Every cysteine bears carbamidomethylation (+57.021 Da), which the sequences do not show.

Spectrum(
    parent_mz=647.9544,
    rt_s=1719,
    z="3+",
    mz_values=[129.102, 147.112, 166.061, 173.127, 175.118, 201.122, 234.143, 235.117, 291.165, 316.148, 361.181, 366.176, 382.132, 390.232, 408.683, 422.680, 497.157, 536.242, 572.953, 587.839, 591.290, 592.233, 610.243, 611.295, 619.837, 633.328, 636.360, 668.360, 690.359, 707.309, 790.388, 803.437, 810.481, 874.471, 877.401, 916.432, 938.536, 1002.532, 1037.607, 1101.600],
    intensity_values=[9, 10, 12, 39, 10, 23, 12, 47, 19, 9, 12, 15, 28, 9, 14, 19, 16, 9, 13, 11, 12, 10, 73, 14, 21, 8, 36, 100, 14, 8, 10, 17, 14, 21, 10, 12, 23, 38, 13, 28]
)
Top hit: SLAQQSSM(+15.99)TDDEGWVSGK
Chance of being right: 90%
Other contenders: none
PTMs: oxidation on M8 | Monoisotopic mass: 1940.8422 Da | Bond coverage: 6 of 17 | Source protein: ANK_REP_REGION domain-containing protein (CELE_T07C4.3, A0A8S4SL88) | Residues: 195-212 | Taxon: Caenorhabditis elegans | Stretches of unproven order: S1-L2, A3-D10, D11-E12, G13-W14, S16-G17
Peaks accounted for:
- 129.10: y1-H2O
- 147.11: y1
- 173.13: a2
- 201.12: b2
- 291.17: y3
- 390.23: y4
- 633.33: y6
- 877.40: y8

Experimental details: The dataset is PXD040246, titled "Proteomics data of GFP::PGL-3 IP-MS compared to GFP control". The sample derives from Caenorhabditis elegans. Recorded for this sample: material: embryos; treatment: heat stress (26 °C); extract: GFP-Trap immunoprecipitation. The protease used was trypsin. MS2 spectra: HCD, acquired on Orbitrap Exploris 480.